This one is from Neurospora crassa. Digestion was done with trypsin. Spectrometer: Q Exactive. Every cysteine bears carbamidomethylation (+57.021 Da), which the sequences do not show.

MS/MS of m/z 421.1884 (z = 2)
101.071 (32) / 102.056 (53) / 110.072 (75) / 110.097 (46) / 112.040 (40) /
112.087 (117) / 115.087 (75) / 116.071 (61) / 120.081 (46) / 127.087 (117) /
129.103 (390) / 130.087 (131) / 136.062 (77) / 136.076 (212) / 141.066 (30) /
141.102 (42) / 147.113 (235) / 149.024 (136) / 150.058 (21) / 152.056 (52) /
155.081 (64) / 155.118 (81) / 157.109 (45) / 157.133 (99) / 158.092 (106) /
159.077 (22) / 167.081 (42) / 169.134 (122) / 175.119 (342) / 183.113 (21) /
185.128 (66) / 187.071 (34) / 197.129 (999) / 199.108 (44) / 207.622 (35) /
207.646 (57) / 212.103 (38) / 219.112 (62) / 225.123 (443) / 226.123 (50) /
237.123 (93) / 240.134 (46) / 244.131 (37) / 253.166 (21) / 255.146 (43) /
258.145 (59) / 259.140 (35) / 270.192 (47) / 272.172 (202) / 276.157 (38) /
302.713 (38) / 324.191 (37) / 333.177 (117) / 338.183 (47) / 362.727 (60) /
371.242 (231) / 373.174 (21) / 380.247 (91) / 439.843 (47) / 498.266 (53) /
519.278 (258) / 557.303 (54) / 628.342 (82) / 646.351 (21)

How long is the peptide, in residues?
7 residues.

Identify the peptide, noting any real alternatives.
- (ac)-S(ph)LVSGEK | 0.99

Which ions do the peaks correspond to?
102.056,E immonium
129.103,y1-H2O+
130.087,y1-NH3+
147.113,y1+
225.123,b2-H3PO4+
244.131,internal VSG
258.145,y2-H2O+
276.157,y2+
324.191,b3-H3PO4+
333.177,y3+
373.174,internal VSGE
519.278,y5+

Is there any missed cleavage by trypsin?
Zero missed sites.

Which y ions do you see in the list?
y1, y2, y3 and y5.

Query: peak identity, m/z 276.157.
The peak at m/z 276.157 belongs to y2+, i.e. the last 2 residues (EK), charge 1+.